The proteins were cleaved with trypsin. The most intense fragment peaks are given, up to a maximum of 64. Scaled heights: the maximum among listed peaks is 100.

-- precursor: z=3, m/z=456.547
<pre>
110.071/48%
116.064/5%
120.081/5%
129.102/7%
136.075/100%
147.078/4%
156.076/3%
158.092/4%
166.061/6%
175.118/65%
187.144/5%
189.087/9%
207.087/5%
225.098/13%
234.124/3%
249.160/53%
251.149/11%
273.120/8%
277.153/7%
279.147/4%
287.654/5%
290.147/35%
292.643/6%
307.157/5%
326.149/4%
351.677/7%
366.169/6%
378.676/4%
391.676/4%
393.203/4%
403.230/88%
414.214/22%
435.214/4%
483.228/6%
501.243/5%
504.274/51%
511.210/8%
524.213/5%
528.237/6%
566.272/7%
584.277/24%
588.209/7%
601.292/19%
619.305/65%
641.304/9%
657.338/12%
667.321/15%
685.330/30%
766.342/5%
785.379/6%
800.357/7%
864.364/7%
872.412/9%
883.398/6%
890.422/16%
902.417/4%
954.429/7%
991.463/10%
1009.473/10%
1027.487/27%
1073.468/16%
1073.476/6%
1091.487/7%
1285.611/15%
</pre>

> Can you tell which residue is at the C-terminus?
Arginine (R).

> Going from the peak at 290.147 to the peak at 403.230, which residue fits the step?
With a residue mass of 113.084, leucine or isoleucine (L/I) matches the gap of 113.083.

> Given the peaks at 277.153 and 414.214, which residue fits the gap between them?
Measured gap 137.061 versus residue mass 137.059: a match to histidine (H).

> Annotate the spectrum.
- 175.12: y1
- 290.15: y2
- 403.23: y3
- 504.27: y4
- 619.31: y5
- 766.34: y6
- 954.43: y8
- 1091.49: y9
- 277.15: b2
- 414.21: b3
- 501.24: b4
- 864.36: b7
- 158.09: y1-NH3
- 273.12: y2-NH3
- 601.29: y5-H2O
- 890.42: y8-CH4SO
- 1027.49: y9-CH4SO
- 1073.47: y9-H2O
- 483.23: b4-H2O
- 584.28: b5-H2O
- 292.64: b5-H2O++
- 685.33: b6-CH4SO
- 366.17: b6-H2O++
- 800.36: b7-CH4SO
- 249.16: a2
- 435.21: p-CH4SO+++
- 189.09: int. ST
- 207.09: int. HS-H2O
- 225.10: int. HS
- 251.15: int. IH
- 326.15: int. HST
- 110.07: H immonium
- 136.08: Y immonium

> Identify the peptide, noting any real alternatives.
1. YIHSTM[+15.9949]DTLDR | high, 99%

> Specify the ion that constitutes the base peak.
Peak at m/z 136.075, assigned Y immonium: the immonium ion of tyrosine.

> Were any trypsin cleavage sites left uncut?
There are none.